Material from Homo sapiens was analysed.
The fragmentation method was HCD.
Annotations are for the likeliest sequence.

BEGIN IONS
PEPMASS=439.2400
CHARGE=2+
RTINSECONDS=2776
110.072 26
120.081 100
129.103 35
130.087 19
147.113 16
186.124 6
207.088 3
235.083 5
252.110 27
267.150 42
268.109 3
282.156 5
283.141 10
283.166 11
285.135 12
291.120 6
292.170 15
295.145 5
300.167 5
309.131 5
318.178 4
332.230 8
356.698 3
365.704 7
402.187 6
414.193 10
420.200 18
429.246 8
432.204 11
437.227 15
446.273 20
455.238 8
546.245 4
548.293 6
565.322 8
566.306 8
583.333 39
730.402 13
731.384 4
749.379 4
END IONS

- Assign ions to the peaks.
  110.072: H immonium | 120.081: F immonium | 129.103: y1-H2O | 130.087: y1-NH3 | 147.113: y1 | 186.124: int GK | 252.110: int HN | 267.150: a2 | 285.135: int FH | 292.170: y5²⁺ | 295.145: b2 | 300.167: int NGK | 309.131: int HNG | 332.230: y3 | 365.704: y6²⁺ | 414.193: b3-H2O | 429.246: y4-NH3 | 432.204: b3 | 437.227: int HNGK | 446.273: y4 | 546.245: b4 | 566.306: y5-NH3 | 583.333: y5 | 730.402: y6

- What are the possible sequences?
  1) FFHNGKK (confidence 99%)

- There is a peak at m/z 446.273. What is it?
  The signal at m/z 446.273 corresponds to y4, namely the last 4 residues (NGKK), charge 1+.

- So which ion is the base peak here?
  That peak, m/z 120.081, is F immonium: the immonium ion of phenylalanine.

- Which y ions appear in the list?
  y1, y3, y4, y5 and y6.